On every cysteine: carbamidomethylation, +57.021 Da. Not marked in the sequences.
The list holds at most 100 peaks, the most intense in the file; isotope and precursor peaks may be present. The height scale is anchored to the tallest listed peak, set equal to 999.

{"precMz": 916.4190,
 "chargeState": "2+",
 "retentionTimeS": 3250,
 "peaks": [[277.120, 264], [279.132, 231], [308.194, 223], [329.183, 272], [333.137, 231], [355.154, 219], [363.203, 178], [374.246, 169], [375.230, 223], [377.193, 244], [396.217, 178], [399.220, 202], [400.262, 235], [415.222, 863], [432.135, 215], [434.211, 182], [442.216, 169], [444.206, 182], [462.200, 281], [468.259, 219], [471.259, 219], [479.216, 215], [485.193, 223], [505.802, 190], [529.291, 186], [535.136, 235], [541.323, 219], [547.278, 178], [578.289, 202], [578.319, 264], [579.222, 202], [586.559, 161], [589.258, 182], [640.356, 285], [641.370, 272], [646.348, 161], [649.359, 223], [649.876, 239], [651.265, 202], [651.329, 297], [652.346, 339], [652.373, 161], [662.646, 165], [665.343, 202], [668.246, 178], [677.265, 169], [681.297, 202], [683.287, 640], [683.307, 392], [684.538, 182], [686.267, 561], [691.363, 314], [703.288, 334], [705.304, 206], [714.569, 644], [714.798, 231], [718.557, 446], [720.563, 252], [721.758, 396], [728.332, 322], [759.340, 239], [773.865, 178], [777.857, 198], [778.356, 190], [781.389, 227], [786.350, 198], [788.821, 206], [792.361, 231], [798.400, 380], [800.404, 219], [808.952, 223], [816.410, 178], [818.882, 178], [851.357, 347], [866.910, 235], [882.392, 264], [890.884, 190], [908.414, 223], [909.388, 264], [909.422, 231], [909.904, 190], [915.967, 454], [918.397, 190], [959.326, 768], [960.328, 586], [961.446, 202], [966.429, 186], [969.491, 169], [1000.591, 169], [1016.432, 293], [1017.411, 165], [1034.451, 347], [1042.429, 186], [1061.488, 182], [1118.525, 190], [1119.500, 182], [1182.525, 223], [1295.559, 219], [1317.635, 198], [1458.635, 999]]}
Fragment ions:
y6: 651.33
b7-NH3: 686.27
b7: 703.29
y7: 798.40
b10-H2O: 1016.43
b10-NH3: 1017.41
b10: 1034.45
b13: 1295.56
b14: 1458.64
Proposed sequence: ATVNSDDPAYFGGYLLE [moderate, 70%]
Precursor neutral mass: 1830.823 Da

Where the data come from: The specimen is from Caulobacter vibrioides NA1000. Experimental condition: strain: NA1000; medium: PYE. Proteolysis was carried out with trypsin. Data were collected on timsTOF Pro.